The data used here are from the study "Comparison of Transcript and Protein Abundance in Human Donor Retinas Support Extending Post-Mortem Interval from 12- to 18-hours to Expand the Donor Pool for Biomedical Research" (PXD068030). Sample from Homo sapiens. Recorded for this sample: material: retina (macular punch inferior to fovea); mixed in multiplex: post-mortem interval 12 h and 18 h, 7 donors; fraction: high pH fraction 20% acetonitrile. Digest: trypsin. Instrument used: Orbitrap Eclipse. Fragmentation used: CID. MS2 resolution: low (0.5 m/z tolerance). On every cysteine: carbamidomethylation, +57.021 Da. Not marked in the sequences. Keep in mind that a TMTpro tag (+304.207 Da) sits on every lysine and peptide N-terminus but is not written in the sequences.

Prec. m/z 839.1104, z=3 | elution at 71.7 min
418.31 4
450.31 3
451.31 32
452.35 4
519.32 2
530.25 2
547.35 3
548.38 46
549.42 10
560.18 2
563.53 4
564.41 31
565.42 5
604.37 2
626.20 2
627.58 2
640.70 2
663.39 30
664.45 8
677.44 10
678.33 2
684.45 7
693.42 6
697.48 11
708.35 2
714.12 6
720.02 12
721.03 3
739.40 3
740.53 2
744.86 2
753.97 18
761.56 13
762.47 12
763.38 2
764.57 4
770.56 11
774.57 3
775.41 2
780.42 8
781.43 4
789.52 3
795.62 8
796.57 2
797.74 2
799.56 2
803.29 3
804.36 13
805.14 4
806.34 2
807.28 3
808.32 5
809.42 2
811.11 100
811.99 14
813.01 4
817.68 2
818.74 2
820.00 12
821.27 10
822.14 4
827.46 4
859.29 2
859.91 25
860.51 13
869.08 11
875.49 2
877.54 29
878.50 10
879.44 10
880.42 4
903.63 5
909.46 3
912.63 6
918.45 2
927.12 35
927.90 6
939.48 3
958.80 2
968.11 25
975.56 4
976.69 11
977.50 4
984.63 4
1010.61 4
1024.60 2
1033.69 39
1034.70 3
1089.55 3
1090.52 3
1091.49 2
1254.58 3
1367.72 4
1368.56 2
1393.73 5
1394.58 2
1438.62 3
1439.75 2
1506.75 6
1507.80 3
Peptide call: N[Deamidated]TGTEAPDYLATVDVDPK
How sure: 80%
Precursor neutral mass: 2514.309 Da
Fragment matches: y(1) = 451.31, y(1)+i = 452.35, y(2) = 548.38, y(2)+i = 549.42, y(3) = 663.39, y(3)+i = 664.45, b(10)^2 = 684.45, b(11)^2 = 720.02, b(12)-H2O^2 or y(11)-H2O^2 = 761.56, y(4) = 762.47, y(4)+i = 763.38, y(11)^2 or b(12)^2 = 770.56, a(5) = 780.42, b(5) = 808.32, b(5)+i = 809.42, b(13)-H2O^2 = 811.11, b(13)^2 = 820.00, y(5)-NH3 = 860.51, y(5) = 877.54, y(5)+i = 878.50, b(15)^2 = 927.12, y(6) = 976.69, y(6)+i = 977.50, b(16)^2 = 984.63, b(9) = 1254.58, b(10) = 1367.72, b(10)+i = 1368.56, b(11) = 1438.62, b(11)+i = 1439.75